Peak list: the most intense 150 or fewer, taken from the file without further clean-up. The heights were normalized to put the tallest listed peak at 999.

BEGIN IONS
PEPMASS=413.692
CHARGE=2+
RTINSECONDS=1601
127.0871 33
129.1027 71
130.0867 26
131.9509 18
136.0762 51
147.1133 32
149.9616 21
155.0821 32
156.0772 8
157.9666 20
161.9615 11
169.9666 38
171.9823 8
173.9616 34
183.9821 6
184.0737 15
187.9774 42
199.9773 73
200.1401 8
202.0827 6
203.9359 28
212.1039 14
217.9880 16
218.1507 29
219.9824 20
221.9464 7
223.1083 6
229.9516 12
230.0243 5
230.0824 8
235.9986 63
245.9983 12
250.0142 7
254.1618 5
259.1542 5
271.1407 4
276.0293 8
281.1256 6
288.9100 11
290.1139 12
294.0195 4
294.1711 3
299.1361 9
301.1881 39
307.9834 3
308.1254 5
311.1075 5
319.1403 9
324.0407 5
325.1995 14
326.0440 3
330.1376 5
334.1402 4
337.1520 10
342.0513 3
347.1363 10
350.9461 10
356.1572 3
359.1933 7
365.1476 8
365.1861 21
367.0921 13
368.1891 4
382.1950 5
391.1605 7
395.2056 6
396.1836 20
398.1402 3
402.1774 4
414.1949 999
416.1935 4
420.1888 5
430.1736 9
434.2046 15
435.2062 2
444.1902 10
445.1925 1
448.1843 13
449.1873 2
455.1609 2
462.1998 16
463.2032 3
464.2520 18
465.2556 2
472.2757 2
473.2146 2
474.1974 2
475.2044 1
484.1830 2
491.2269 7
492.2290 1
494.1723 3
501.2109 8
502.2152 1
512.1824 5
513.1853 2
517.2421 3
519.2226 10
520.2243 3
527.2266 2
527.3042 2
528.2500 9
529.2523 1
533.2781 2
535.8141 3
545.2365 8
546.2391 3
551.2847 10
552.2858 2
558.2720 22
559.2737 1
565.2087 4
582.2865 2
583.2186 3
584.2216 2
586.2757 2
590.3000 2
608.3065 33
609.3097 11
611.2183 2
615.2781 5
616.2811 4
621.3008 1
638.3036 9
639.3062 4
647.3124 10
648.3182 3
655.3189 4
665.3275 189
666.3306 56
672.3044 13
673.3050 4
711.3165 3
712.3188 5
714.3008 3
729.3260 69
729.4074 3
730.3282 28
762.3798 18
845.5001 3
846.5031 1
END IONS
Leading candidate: PGGSYM(+15.99)AK
Chance of being right: 0.99
Mods: oxidation on M6
Calculated mass: 825.3691 Da
Matched intensity: 34%
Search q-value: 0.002
Source protein: HLA class II histocompatibility antigen, DR beta 5 chain (HLA-DRB5, Q30154)
Protein positions: 7-14
Protein's organism: Homo sapiens
Precursor neutral mass: 825.369 Da
Residues the ladder does not order: none
Matched peaks:
mz,ion
127.09,a_2
129.10,y_1-H2O
130.09,y_1-NH3
136.08,imm Y
147.11,y_1
155.08,b_2
184.07,GGS-H2O internal
200.14,y_2-H2O
202.08,GGS internal
212.10,b_3
218.15,y_2
271.14,a_4
281.13,b_4-H2O
290.11,GSY-H2O internal
299.14,b_4
301.19,y_3-CH4SO
308.13,GSY internal
356.16,y_7-H2O++
365.15,GGSY internal
365.19,y_3
398.14,SYM(+15.99) internal
434.20,a_5
435.21,a_5 M+1
444.19,b_5-H2O
445.19,b_5-H2O M+1
455.16,GSYM(+15.99) internal
462.20,b_5
463.20,b_5 M+1
464.25,y_4-CH4SO
465.26,y_4-CH4SO M+1
528.25,y_4
529.25,y_4 M+1
545.24,b_6-CH4SO
546.24,b_6-CH4SO M+1
551.28,y_5-CH4SO
552.29,y_5-CH4SO M+1
608.31,y_6-CH4SO
609.31,y_6-CH4SO M+1
615.28,y_5
616.28,y_5 M+1
665.33,y_7-CH4SO
666.33,y_7-CH4SO M+1
672.30,y_6
673.31,y_6 M+1
711.32,y_7-H2O
729.33,y_7
730.33,y_7 M+1

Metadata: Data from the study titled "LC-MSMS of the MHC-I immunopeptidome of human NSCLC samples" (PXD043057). This sample is of Homo sapiens origin. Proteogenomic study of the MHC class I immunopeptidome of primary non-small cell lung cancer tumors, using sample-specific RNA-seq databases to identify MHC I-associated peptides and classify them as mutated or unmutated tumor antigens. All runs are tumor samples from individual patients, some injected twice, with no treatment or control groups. Conditions of this sample: material: lung tumor tissue; clinical group: non-small cell lung carcinoma; extract: MHC class I immunoprecipitation (W6/32), eluted peptides. Digestion protocol: none (no protease). Note that the instrument was orbitrap.